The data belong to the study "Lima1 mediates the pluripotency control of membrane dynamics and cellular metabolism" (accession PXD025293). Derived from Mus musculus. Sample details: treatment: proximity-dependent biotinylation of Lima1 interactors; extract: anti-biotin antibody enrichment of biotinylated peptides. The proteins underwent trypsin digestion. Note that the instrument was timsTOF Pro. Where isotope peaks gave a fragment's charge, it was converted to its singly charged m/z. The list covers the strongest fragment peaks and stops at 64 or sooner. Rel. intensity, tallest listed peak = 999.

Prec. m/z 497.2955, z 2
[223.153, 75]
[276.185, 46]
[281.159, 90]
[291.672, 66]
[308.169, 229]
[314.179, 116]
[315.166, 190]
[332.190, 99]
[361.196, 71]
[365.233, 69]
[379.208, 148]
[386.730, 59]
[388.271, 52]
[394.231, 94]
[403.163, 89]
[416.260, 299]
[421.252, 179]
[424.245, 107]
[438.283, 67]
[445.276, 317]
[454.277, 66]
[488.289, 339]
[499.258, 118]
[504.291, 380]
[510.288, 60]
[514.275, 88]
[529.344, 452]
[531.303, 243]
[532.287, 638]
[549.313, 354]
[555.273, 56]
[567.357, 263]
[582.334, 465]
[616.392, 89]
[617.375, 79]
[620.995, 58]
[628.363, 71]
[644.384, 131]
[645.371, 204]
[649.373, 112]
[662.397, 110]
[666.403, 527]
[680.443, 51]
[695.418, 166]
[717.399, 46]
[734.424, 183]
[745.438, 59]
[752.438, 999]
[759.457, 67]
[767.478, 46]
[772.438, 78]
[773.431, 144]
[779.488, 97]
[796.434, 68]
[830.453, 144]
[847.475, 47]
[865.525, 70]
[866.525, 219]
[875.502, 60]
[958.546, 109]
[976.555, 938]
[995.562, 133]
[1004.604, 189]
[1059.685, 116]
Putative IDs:
- QLGLHLQGK (prob. 99%)
Molecular formula: C44H76N14O12; Error: -0.3 ppm; Cleavages seen: 7 of 8; Species: Mus musculus; Peptide ends: one end was not made by the enzyme; Order not shown by the fragments: Q7-G8
Fragment ions: {"281.159": "b3-18", "291.672": "y5^2+", "308.169": "internal GLH", "314.179": "y3-18", "315.166": "y3-17", "332.190": "y3", "379.208": "internal HLQ", "386.730": "b7-18^2+", "421.252": "internal LGLH", "424.245": "b8^2+", "445.276": "y4", "488.289": "prec-18^2+", "531.303": "b5-18", "532.287": "b5-17", "549.313": "b5", "582.334": "y5", "644.384": "b6-18", "645.371": "b6-17", "662.397": "b6", "695.418": "y6", "752.438": "y7", "772.438": "b7-18", "773.431": "b7-17", "830.453": "b8-17", "847.475": "b8", "865.525": "y8"}